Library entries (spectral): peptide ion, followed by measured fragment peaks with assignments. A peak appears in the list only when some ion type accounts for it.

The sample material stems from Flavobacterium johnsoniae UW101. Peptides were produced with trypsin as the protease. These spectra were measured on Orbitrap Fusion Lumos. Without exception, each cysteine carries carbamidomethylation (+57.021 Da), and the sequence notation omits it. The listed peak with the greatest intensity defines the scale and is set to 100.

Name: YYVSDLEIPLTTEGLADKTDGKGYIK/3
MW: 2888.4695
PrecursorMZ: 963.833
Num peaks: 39
183.1490 12 int. IP-CO
201.1231 7 int. DL-CO
211.1440 12 int. IP
215.1391 8 int. LT
229.1183 6 int. DL
243.1340 14 int. LE
260.1965 5 y2
284.1242 4 int. VSD-H2O
294.1818 4 int. PLT-H2O
299.1391 100 a2
302.1347 6 int. VSD
312.1916 6 int. PLT
316.1503 11 int. SDL
327.1339 57 b2
358.1614 8 int. DLE
426.2008 5 b3
445.1932 20 int. SDLE
480.2817 7 y4
665.3984 14 y6
780.4259 4 y7
798.4205 4 y15++
848.9413 10 y16++
863.4562 6 y8-H2O
881.4644 12 y8
945.0036 9 y18-H2O++
954.0098 41 y18++
1009.5666 16 y9
1124.5936 9 y10
1195.6328 12 y11
1232.6420 3 y23++
1308.7137 4 y12
1348.7028 4 y13-NH3
1365.7335 15 y13
1366.7363 15 y13 13C
1494.7748 7 y14
1595.8218 10 y15
1696.8689 9 y16
1888.9999 4 y18-H2O
1907.0028 17 y18
How sure: 0.99

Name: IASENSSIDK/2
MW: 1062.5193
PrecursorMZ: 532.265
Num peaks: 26
129.1019 10 y1-H2O
130.0859 3 y1-NH3
147.1124 7 y1
157.1331 47 a2
159.0761 2 int. AS
185.1282 35 b2
189.0863 4 int. SE-CO
217.0817 6 int. SE
262.1393 12 y2
272.1596 3 b3
331.1250 3 int. SEN
375.2237 6 y3
418.1546 2 int. SENS
431.2008 3 y8-H2O++
462.2547 9 y4
466.7197 4 y9-H2O++
549.2870 9 y5
646.3022 2 y6-NH3
663.3292 18 y6
774.3596 4 y7-H2O
792.3718 9 y7
861.3920 5 y8-H2O
862.3828 3 y8-NH3
879.4019 100 y8
932.4279 10 y9-H2O
950.4384 61 y9
How sure: 0.99

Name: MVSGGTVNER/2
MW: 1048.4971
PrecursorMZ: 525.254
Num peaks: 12
104.0521 10 Imm-M
175.1180 5 y1
203.1204 65 a2
231.1156 10 b2
418.2033 3 y3
618.3207 3 y5
675.3378 9 y6
732.3605 14 y7
801.3834 4 y8-H2O
802.3692 3 y8-NH3
819.3922 100 y8
918.4615 9 y9
How sure: 0.99

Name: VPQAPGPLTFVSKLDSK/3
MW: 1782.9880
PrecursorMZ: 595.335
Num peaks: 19
155.0816 20 int. PG
169.1329 20 a2
197.1280 26 b2
198.1226 22 int. PQ-CO
216.1331 21 y2-H2O
226.1180 50 int. PQ
234.1441 77 y2
297.1551 62 int. PQA
396.2223 43 b4
462.2560 31 y4
550.2964 43 b6
646.3632 34 y12++
677.3804 67 y6
694.8921 100 y13++
730.4112 33 y14++
730.9119 46 y14++ 13C
776.4480 48 y7
923.5189 37 y8
1024.5681 34 y9
How sure: 0.99

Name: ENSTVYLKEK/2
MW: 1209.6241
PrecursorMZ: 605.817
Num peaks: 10
129.1015 68 y1-H2O
130.0857 18 y1-NH3
147.1120 32 y1
226.0812 40 b2-H2O
404.2494 43 y3
517.3334 36 y4
680.3965 100 y5
779.4644 64 y6
880.5079 30 y7
967.5415 50 y8
How sure: 0.99